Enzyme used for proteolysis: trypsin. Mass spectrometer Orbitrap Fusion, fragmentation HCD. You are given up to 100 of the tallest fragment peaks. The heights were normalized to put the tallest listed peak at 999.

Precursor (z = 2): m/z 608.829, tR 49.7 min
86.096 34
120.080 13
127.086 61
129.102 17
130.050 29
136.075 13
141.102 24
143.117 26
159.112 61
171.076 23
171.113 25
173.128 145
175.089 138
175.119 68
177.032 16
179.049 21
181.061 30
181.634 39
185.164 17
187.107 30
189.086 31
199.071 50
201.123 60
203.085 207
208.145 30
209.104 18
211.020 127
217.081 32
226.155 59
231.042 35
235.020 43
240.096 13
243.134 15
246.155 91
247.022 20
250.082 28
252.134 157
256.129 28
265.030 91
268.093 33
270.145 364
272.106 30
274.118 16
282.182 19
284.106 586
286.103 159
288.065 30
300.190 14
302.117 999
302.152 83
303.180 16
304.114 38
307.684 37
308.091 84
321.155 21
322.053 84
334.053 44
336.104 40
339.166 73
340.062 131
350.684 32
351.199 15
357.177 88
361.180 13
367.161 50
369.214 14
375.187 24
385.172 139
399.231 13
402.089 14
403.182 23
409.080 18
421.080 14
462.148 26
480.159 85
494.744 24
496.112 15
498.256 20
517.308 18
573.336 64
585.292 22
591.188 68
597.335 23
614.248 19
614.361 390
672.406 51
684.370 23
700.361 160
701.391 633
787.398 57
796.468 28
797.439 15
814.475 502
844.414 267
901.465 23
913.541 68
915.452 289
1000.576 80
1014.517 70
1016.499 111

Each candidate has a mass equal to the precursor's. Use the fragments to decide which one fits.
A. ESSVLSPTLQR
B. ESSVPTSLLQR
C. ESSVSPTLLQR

A (ESSVLSPTLQR). Ion types: b and y; matched: 13 for A, 8 for B and 8 for C.

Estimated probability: 99%
Peak assignments: 86.10: immonium L/I; 175.12: y1; 189.09: a2; 199.07: b2-H2O; 217.08: b2; 282.18: int. SVL-H2O; 286.10: b3-H2O; 300.19: int. SVL; 303.18: y2; 304.11: b3; 307.68: y5²⁺; 351.20: y6²⁺; 375.19: a4; 385.17: b4-H2O; 399.23: y3-NH3; 403.18: b4; 498.26: b5-H2O; 517.31: y4; 585.29: b6-H2O; 597.34: y5-NH3; 614.36: y5; 684.37: y6-NH3; 701.39: y6; 796.47: y7-H2O; 814.48: y7; 913.54: y8; 1000.58: y9
Probable second peptide in the scan: AMVAGSPLEDAR, 2+, precursor 608.80. Ions: 203.09: b2; 246.16: y2; 302.15: b3; 361.18: y3; 700.36: y6; 844.41: y8; 915.45: y9; 1014.52: y10